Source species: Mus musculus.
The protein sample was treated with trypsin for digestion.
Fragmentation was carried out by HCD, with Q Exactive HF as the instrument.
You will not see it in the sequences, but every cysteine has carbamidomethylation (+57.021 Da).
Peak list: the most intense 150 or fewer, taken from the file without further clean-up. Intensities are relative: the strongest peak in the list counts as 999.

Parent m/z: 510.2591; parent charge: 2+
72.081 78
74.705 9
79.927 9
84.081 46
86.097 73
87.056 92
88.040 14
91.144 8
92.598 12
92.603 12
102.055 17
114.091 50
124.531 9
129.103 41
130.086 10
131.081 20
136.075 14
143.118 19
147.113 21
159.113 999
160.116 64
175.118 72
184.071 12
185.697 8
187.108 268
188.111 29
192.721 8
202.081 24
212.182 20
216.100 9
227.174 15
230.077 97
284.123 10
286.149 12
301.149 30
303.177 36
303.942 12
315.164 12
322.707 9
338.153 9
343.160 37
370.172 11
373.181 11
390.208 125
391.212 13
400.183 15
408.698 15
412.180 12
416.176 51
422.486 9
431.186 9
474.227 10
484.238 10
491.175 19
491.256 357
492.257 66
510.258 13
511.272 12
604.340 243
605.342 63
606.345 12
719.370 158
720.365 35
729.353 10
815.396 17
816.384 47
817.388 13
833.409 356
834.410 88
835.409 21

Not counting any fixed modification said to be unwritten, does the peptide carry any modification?
No, none to report.

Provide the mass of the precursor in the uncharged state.
By the relation M = (m/z − 1.00728) × 2, M is 1018.504 Da.

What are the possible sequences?
#1 SVNDLTSQR - firm, 99%

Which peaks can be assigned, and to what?
imm V at 72.081, imm L/I at 86.097, imm N at 87.056, imm D at 88.040, a2 at 159.113, a2+i at 160.116, y1 at 175.118, b2 at 187.108, b2+i at 188.111, int(ND-CO) at 202.081, int(SQ) at 216.100, int(ND) at 230.077, b3-NH3 at 284.123, y2-NH3 at 286.149, b3 at 301.149, y2 at 303.177, int(NDL) at 343.160, y3-NH3 at 373.181, y3 at 390.208, y3+i at 391.212, y7-NH3²⁺ at 408.698, b4 at 416.176, y4-NH3 at 474.227, y4 at 491.256, y4+i at 492.257, precursor²⁺ at 510.258, y5 at 604.340, y5+i at 605.342, y5+2i at 606.345, y6 at 719.370, y7-H2O at 815.396, y7-NH3 at 816.384, y7-NH3+i at 817.388, y7 at 833.409, y7+i at 834.410, y7+2i at 835.409

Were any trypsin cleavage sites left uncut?
No, none.

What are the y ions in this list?
y1, y2, y3, y4, y5, y6 and y7.